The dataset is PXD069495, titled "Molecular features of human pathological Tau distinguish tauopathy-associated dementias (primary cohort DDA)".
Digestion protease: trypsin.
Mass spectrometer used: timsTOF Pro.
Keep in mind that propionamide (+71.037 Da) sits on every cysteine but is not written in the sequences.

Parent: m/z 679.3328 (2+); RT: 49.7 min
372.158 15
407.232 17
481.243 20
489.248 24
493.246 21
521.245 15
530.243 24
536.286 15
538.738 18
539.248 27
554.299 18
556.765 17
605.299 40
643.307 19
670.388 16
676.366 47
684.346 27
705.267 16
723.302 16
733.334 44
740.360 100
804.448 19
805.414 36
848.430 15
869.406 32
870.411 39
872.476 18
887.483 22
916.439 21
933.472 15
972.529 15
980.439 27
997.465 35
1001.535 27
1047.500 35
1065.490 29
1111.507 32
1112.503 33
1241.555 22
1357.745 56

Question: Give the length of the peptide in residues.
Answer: Residue count: 11.

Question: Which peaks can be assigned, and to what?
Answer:
- 740.360: y6
- 676.366: y6-CH4SO
- 997.465: y8
- 1112.503: y9 isotope
- 869.406: y7
- 1111.507: y9
- 980.439: y8-NH3
- 489.248: b4
- 1241.555: y10-NH3
- 554.299: y4
- 407.232: y3
- 933.472: y8-CH4SO
- 536.286: y4-H2O

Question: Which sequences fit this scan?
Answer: VFNQEGEFM[+15.9949]LK
Posterior probability: 0.99